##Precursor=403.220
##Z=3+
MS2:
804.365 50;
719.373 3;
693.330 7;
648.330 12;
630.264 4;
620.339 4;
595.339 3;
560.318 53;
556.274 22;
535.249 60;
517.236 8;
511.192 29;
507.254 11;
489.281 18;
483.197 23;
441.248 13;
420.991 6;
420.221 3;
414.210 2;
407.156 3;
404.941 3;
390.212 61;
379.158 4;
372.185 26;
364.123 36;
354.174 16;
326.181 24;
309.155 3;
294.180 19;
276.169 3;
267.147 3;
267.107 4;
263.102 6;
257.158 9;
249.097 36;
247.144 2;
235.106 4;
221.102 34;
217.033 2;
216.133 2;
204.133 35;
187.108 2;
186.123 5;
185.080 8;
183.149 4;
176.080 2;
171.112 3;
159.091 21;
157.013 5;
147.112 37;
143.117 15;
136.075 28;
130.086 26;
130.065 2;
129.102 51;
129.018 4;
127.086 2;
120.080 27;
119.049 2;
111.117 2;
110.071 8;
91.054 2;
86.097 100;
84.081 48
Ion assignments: 147.112 [y1]; 204.133 [y2]; 390.212 [y3]; 489.281 [y4]; 560.318 [y5]; 186.123 [b2]; 257.158 [b3]; 372.185 [b4]; 535.249 [b5]; 648.330 [b6]; 719.373 [b7]; 129.102 [y1-H2O]; 130.086 [y1-NH3]; 187.108 [y2-NH3]; 120.080 [b3-H2O++]; 354.174 [b4-H2O]; 517.236 [b5-H2O]; 507.254 [a5]; 620.339 [a6]; 143.117 [int. AV-CO]; 171.112 [int. AV]; 407.156 [int. GADY]; 414.210 [int. AVWG]; 84.081 [imm(K-NH3)]; 86.097 [imm(L/I)]; 136.075 [imm(Y)]; 159.091 [imm(W)]
Peptide matches: {"KGADYIAVWGK": 0.99}
PTMs: none; Formula: C57H86N14O15; Calculated monoisotopic mass: 1206.6397 Da; Protein: DUF4861 domain-containing protein (Fjoh_3122, A5FF84); Neutral mass: 1206.638 Da; Order taken from the database: K1-G2

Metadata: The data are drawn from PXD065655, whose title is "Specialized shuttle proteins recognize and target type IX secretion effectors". The material is from Flavobacterium johnsoniae. The sample: strain: CJ1827 (streptomycin-resistant derivative of ATCC 17061); material: cell lysate; medium: Casitone Yeast Extract (CYE); extract: anti-GFP co-immunoprecipitation after DSSO cross-linking. Proteolysis was carried out with trypsin. Spectrometer: Q Exactive Plus. Note that fragments of known charge are reported as if singly charged.